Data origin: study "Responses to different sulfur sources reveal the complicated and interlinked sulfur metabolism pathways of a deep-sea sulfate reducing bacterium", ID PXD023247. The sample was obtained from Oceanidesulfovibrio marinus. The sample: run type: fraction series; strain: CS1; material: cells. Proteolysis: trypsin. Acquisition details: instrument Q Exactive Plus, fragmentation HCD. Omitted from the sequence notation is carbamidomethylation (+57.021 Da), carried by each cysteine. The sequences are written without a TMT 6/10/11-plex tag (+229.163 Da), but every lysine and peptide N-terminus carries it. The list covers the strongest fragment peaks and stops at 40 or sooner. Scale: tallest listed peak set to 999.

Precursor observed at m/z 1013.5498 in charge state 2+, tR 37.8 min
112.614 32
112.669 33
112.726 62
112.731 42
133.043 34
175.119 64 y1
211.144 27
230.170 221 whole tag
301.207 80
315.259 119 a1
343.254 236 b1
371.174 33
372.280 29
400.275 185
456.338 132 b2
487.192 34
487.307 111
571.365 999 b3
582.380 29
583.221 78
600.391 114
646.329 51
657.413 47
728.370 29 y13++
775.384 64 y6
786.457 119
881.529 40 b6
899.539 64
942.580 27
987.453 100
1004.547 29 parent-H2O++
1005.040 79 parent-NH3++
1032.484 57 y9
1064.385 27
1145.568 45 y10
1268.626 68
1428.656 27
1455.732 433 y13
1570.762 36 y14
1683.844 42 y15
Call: ILDPNVLGAEHYQTAR
Confidence in the match: 90%
Lower-ranked matches: none
Chemical formula: C87[13C]4H145N24[15N]O27
Error: +0.2 ppm
Bonds covered: 7 of 15
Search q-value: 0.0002
Protein: ATP synthase subunit beta (atpD, A0A6P1ZNR4)
Species: Oceanidesulfovibrio marinus
Observed mass: 2025.085 Da